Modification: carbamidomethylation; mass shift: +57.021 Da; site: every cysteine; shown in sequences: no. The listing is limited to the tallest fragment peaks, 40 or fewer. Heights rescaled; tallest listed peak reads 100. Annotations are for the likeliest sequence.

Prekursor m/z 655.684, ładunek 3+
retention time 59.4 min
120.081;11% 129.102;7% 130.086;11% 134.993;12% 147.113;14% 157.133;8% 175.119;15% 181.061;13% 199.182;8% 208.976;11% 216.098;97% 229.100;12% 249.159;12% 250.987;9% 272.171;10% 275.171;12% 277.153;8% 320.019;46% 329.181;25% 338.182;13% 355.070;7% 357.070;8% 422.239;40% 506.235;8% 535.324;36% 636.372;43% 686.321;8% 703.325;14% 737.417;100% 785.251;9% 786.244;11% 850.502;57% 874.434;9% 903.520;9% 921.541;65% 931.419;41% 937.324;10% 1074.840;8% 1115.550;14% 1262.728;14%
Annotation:
120.081  imm(F)
129.102  y1-H2O
130.086  y1-NH3
147.113  y1
216.098  b2
229.100  int. PM
275.171  y2
329.181  b3
422.239  y3
535.324  y4
636.372  y5
703.325  b7
737.417  y6
850.502  y7
921.541  y8
931.419  b9
1262.728  y11
Putative peptide: SQLSTGEPMIALTTIFQK
Match confidence: secure
Explained intensity: 69%
Order taken from the database: S1-Q2, S4-E7, P8-M9

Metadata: Organism of origin: Homo sapiens. Fragmented using HCD.